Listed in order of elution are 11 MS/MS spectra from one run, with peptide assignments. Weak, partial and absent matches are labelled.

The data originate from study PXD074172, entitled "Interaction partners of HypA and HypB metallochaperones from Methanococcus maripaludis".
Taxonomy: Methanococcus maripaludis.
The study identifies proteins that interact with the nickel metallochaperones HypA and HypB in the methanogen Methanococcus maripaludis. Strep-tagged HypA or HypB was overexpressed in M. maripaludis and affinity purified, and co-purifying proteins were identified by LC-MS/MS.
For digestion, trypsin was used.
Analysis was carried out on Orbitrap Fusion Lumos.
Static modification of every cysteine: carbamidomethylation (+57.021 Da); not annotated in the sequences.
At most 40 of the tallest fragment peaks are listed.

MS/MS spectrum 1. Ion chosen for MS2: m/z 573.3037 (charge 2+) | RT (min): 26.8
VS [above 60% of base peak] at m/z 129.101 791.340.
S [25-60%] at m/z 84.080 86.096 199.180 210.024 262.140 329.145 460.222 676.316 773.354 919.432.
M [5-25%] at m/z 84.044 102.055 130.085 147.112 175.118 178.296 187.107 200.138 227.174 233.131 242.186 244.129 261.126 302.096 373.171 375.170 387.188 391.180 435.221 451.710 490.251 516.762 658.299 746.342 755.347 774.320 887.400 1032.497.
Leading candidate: ILKDGEVEDK
Estimated confidence: almost certain
Observed mass: 1144.593 Da
Ions assigned: 129.101 y1-H2O; 791.340 y7; 86.096 L/I immonium; 199.180 a2; 919.432 y8; 676.316 y6; 460.222 y8++; 262.140 y2; 84.080 K-NH3 immonium; 147.112 y1; 227.174 b2; 516.762 y9++; 373.171 y3-H2O; 391.180 y3; 130.085 y1-NH3; 84.044 E-H2O immonium; 302.096 int(DGE); 242.186 int(LK); 658.299 y6-H2O; 490.251 y4; 451.710 y8-NH3++; 774.320 y7-NH3; 102.055 E immonium; 244.129 y2-H2O

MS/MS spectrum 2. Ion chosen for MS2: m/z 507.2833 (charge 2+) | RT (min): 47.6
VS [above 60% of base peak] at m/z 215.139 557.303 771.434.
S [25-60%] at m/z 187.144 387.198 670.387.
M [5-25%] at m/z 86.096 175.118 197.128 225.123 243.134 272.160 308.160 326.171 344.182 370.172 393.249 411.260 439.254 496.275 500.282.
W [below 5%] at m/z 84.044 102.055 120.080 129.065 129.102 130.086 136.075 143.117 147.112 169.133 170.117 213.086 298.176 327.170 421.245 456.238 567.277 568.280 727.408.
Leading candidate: ELTIGIPDR
Estimated confidence: about even
Lower-ranked matches: EITIGIPDR (about even)
These differ only by I and L, which have the same mass.
Observed mass: 1012.552 Da
Ions assigned under the best match: 557.303 y5; 215.139 a2; 771.434 y7; 387.198 y3; 670.387 y6; 326.171 b3-H2O; 175.118 y1; 86.096 L/I immonium; 370.172 y3-NH3; 243.134 b2; 500.282 y4; 225.123 b2-H2O; 344.182 b3; 496.275 b5-H2O; 439.254 b4-H2O; 272.160 int(TIG); 84.044 E-H2O immonium; 213.086 int(PD); 102.055 a1

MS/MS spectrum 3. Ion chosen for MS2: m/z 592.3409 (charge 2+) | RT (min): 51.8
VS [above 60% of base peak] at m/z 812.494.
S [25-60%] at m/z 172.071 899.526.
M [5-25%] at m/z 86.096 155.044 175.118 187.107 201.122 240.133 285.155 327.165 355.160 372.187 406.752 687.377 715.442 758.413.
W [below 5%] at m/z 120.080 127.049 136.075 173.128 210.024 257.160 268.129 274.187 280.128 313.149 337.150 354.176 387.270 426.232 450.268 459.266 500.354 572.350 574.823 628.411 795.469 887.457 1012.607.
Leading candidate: GNLSPSQLLVR
Estimated confidence: almost certain
Observed mass: 1182.667 Da
Ions assigned: 812.494 y7; 899.526 y8; 172.071 b2; 285.155 b3; 406.752 y7++; 175.118 y1; 715.442 y6; 372.187 b4; 355.160 b4-NH3; 201.122 int(LS); 155.044 b2-NH3; 86.096 L/I immonium; 450.268 y8++; 628.411 y5; 257.160 a3; 500.354 y4; 1012.607 y9; 354.176 b4-H2O; 387.270 y3; 274.187 y2; 173.128 int(LS-CO); 795.469 y7-NH3; 426.232 int(PSQL); 313.149 int(PSQ); 268.129 b3-NH3

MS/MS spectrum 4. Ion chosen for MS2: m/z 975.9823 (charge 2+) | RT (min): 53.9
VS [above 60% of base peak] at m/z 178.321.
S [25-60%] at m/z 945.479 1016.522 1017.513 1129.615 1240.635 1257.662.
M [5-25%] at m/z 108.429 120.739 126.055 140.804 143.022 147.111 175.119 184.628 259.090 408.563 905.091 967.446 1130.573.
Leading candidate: YSETNVQLAGVDEADIVK
Estimated confidence: highly likely
From protein: Proteinase inhibitor I42 chagasin domain-containing protein (MMP0638, Q6LZI9); Observed mass: 1949.950 Da
Ions assigned: 1016.522 y10; 1240.635 y12-NH3; 1129.615 y11; 1257.662 y12; 945.479 y9; 147.111 y1

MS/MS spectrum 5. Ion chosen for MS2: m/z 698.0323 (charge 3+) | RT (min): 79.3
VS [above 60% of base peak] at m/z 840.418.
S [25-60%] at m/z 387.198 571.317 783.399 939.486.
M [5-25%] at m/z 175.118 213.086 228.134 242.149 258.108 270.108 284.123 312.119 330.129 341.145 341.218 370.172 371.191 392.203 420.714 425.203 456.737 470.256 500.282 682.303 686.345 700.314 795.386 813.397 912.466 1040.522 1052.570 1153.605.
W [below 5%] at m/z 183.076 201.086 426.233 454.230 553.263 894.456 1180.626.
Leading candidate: EAELQEIVQLVGPDALPDR
Estimated confidence: almost certain
From protein: A-type ATP synthase subunit A (atpA, Q6LYE7); Observed mass: 2091.075 Da
Ions assigned: 840.418 y8; 783.399 y7; 939.486 y9; 571.317 y5; 387.198 y3; 813.397 b7; 392.203 y7++; 1040.522 b9; 700.314 b6; 686.345 y6; 175.118 y1; 912.466 b8; 682.303 b6-H2O; 1052.570 y10; 1153.605 b10; 500.282 y4; 228.134 int(VQ); 371.191 int(ELQ); 370.172 y3-NH3; 795.386 b7-H2O; 420.714 y8++; 330.129 b3; 284.123 int(PDA); 270.108 int(GPD); 242.149 int(LQ); 341.218 int(IVQ); 213.086 int(PD); 312.119 b3-H2O; 470.256 int(QEIV); 258.108 int(QE); 425.203 b4-H2O; 341.145 int(GPDA); 553.263 b5-H2O; 894.456 b8-H2O; 201.086 b2; 183.076 b2-H2O; 1180.626 y11

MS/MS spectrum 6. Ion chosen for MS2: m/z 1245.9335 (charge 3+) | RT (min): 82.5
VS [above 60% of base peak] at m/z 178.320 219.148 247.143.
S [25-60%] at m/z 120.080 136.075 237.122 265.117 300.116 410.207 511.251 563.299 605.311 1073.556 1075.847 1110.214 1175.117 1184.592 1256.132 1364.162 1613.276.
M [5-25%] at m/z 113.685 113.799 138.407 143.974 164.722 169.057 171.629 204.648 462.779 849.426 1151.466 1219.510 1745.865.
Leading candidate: FVYTPSDSLSEAAENAITGAGHAIM(ox)IGGPDAISETVK
Estimated confidence: about even
Observed mass: 3734.779 Da
Ions assigned: 219.148 a2; 247.143 b2; 120.080 F immonium; 1613.276 y33++; 511.251 b4; 410.207 b3; 136.075 Y immonium; 1073.556 y11; 265.117 int(YT); 237.122 int(YT-CO); 300.116 int(PSD); 1184.592 y24++; 563.299 y5

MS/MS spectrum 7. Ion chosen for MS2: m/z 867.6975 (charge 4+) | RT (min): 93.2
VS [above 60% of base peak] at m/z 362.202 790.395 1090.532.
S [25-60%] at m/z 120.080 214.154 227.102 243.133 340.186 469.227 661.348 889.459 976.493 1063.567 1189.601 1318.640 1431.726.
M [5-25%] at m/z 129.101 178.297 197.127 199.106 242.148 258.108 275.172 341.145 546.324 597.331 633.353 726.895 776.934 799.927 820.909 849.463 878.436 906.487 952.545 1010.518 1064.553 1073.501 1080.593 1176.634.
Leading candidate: QILEKPIEELAEGFVNPELEVNSVEDAISGAK
Estimated confidence: highly likely
From protein: RNA binding S1 (MMP1127, Q6LY64); Observed mass: 3466.761 Da
Ions assigned: 1090.532 y11; 790.395 y8; 362.202 y4; 976.493 y10; 469.227 int(PIEE); 227.102 int(PE); 1189.601 y12; 889.459 y9; 1318.640 y13; 214.154 a2; 661.348 y7; 340.186 int(PIE); 120.080 F immonium; 243.133 int(LE); 1431.726 y14; 1063.567 b9-NH3; 546.324 y6; 1176.634 b10-NH3; 275.172 y3; 597.331 b10++; 1080.593 b9; 129.101 y1-H2O; 820.909 y16-NH3++; 242.148 b2; 258.108 int(AEG); 1073.501 y11-NH3; 341.145 int(NPE); 199.106 int(PE-CO); 1010.518 b18-NH3++

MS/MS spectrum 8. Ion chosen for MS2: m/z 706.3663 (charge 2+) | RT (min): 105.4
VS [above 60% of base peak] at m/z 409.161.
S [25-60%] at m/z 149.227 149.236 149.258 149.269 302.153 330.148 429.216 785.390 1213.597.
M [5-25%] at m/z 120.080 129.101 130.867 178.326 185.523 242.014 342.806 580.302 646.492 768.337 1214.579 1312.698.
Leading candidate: no peptide assigned
Observed mass: 1410.718 Da

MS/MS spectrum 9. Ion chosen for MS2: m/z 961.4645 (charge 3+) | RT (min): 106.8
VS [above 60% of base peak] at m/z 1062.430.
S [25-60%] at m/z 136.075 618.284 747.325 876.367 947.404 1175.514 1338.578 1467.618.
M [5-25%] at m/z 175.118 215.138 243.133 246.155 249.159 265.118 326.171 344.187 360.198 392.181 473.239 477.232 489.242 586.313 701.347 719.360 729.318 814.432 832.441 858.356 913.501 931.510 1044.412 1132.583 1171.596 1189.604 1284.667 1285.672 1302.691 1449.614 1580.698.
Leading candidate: ELTFLDLVNSGIIEYLDAEEEENAR
Estimated confidence: almost certain
Observed mass: 2881.372 Da
Ions assigned: 1062.430 y9; 947.404 y8; 1175.514 y10; 876.367 y7; 1338.578 y11; 747.325 y6; 136.075 Y immonium; 618.284 y5; 1467.618 y12; 243.133 b2; 489.242 y4; 1302.691 b12; 215.138 a2; 360.198 y3; 931.510 b8; 1580.698 y13; 832.441 b7; 1189.604 b11; 701.347 b6-H2O; 719.360 b6; 473.239 b4-H2O; 814.432 b7-H2O; 913.501 b8-H2O; 175.118 y1; 326.171 b3-H2O; 1171.596 b11-H2O; 246.155 y2; 477.232 int(TFLD); 1449.614 y12-H2O; 392.181 int(YLD); 1285.672 b12-NH3; 1044.412 y9-H2O; 858.356 y7-H2O; 729.318 y6-H2O; 1132.583 b10

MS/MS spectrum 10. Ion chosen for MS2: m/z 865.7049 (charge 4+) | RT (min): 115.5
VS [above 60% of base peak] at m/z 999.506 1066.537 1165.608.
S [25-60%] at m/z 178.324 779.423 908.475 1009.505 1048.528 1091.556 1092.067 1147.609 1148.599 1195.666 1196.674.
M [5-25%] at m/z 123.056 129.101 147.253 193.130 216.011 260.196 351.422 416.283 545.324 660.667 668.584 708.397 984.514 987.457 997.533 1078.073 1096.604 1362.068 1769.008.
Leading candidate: IPLLGQEM(ox)VVVKLDTDDDLAIVGTEAYEGVIK
Estimated confidence: highly likely
From protein: S-layer protein (slp, Q6M088); Observed mass: 3458.790 Da
Ions assigned: 1066.537 y10; 999.506 b18++; 1165.608 y11; 1092.067 b20++ iso1; 1009.505 y9; 1196.674 b11 iso1; 1048.528 y10-H2O; 1195.666 b11; 1091.556 b20++; 1148.599 y11-NH3; 1147.609 y11-H2O; 779.423 y7; 908.475 y8; 708.397 y6; 416.283 y4; 1096.604 b10; 997.533 b9; 545.324 y5; 260.196 y2; 129.101 y1-H2O; 193.130 b2-H2O

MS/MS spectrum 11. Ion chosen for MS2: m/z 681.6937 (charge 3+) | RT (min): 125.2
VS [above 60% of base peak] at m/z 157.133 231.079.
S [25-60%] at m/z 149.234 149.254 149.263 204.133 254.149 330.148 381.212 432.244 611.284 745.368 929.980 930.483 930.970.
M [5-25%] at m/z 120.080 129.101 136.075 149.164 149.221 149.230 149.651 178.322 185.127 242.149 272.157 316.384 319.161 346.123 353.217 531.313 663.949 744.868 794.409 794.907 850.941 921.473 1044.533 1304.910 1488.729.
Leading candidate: AIGTLVSEEVYNHVVLDGK
Estimated confidence: almost certain
Observed mass: 2042.059 Da
Ions assigned: 157.133 a2; 930.483 y17++ iso1; 254.149 int(IGT-H2O); 432.244 y4; 929.980 y17++; 204.133 y2; 1044.533 y9; 921.473 y17-NH3++; 744.868 y13++; 794.907 y14++ iso1; 531.313 y5; 1488.729 y13; 136.075 Y immonium; 185.127 b2; 794.409 y14++; 850.941 y15++; 242.149 b3; 346.123 int(SEE); 272.157 int(IGT); 319.161 y3; 129.101 y1-H2O